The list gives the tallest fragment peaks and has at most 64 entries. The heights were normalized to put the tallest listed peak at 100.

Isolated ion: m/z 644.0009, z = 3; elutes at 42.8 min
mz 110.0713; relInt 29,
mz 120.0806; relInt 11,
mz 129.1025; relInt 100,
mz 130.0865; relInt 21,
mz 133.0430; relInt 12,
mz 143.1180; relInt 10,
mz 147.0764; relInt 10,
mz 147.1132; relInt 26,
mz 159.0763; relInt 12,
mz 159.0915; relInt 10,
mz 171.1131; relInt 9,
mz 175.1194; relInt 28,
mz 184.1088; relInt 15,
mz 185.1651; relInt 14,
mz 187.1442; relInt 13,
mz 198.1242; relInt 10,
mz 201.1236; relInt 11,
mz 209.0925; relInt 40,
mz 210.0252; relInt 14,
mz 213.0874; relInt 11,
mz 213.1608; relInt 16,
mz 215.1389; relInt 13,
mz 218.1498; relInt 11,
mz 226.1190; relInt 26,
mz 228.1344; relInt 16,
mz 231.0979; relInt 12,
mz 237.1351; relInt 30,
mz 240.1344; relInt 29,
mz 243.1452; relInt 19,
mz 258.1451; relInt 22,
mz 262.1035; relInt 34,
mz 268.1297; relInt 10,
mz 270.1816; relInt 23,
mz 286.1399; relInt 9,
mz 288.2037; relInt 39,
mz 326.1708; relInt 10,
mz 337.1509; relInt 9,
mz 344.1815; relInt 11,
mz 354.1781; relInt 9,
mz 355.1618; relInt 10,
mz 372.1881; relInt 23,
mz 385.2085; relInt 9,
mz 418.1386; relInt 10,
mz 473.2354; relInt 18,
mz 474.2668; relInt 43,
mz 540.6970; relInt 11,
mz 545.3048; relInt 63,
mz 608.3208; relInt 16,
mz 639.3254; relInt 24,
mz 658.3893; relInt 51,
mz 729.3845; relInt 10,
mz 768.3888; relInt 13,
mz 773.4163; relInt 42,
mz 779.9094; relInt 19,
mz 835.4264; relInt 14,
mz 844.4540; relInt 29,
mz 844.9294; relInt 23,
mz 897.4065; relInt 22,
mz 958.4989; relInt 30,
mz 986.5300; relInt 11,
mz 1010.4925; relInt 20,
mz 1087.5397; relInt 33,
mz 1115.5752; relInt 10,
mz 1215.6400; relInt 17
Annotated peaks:
175.1194 y1
288.2037 y2
474.2668 y4
545.3048 y5
658.3893 y6
773.4163 y7
844.4540 y8
958.4989 y9
1087.5397 y10
1215.6400 y11
608.3208 y11(2+)
729.3845 y13(2+)
779.9094 y14(2+)
243.1452 b2
372.1881 b3
473.2354 b4
835.4264 y15-18(2+)
226.1190 b2-17
354.1781 b3-18
355.1618 b3-17
187.1442 internal TL-28
213.0874 internal Q[Deamidated]T-18
215.1389 internal TL
231.0979 internal Q[Deamidated]T
258.1451 internal KQ[Deamidated]
326.1708 internal Q[Deamidated]TL-18
344.1815 internal Q[Deamidated]TL
Putative peptide: NKQ[Deamidated]TLEKENADLAGELR (98%)
Mods: deamidation on Q3 | Calculated monoisotopic mass: 1928.9803 Da | Explained intensity: 48% | From protein: Myosin-11 (MYH11, P35749) | Position in protein: 1225-1241

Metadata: Organism of origin: Homo sapiens. The sample: clinical group: histologically normal; time: adult; material: prostate; extract: SDS-PAGE gel protein fractionation; method: gel fractionation, LTQ Orbitrap Elite; fraction: 05. Digestion protease: trypsin. The experiment used HCD for fragmentation.